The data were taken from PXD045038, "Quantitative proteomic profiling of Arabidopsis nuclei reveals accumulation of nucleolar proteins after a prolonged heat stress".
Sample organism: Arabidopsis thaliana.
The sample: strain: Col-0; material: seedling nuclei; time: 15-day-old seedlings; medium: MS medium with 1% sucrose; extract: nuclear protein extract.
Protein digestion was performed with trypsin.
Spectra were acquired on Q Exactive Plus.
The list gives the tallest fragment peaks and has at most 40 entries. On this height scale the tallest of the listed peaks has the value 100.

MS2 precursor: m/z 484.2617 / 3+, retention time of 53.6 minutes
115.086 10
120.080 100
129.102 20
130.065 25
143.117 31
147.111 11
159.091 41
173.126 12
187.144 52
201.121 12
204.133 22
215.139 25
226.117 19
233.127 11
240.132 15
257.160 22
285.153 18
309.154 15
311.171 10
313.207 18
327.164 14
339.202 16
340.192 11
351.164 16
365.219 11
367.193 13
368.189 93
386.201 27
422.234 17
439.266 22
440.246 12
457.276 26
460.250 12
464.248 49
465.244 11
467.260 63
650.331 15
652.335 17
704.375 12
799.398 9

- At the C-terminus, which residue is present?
  Lysine [K].

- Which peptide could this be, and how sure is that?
  #1 TLLPQTFWPYGK	99%

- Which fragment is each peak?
  120.08 (imm(F)) | 129.10 (y1-H2O) | 147.11 (y1) | 159.09 (imm(W)) | 187.14 (a2) | 204.13 (y2) | 215.14 (b2) | 309.15 (internal PQT-H2O) | 327.16 (internal PQT) | 339.20 (internal LPQ) | 367.19 (y3) | 440.25 (internal LPQT) | 464.25 (y4) | 650.33 (y5)